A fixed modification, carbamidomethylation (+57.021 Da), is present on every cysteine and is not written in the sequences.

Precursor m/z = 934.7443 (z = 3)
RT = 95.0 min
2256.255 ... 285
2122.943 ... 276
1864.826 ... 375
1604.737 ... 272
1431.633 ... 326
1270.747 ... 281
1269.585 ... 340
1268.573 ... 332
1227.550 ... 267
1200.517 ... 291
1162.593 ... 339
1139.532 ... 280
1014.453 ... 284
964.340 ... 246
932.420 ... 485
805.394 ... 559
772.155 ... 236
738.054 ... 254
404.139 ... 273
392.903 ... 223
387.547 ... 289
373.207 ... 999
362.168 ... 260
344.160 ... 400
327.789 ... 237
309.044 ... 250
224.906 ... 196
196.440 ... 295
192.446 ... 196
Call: GLMTEEDYPYTAYEDTCVYKPEK (high)
Elemental formula: C124H180N26O44S2; Precursor mass error: +0.8 ppm; Explained intensity: 40%; Backbone bonds with an ion: 6 of 22; Protein match: Pro-cathepsin H (CTSH, A0A671XI91); Protein's organism: Sparus aurata; Precursor neutral mass: 2801.211 Da
Fragment matches:
* 344.160 = int PYT-H2O
* 362.168 = int PYT
* 373.207 = y3
* 932.420 = y15^2
* 1139.532 = y9
* 1200.517 = y19^2
* 1268.573 = y10
* 1269.585 = y10+i
* 1431.633 = y11

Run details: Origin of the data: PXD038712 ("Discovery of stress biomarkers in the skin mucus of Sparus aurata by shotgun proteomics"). This sample is of Sparus aurata origin. Conditions of this sample: material: skin mucus; treatment: hypoxia. The digestion used trypsin. MS instrument: Q Exactive.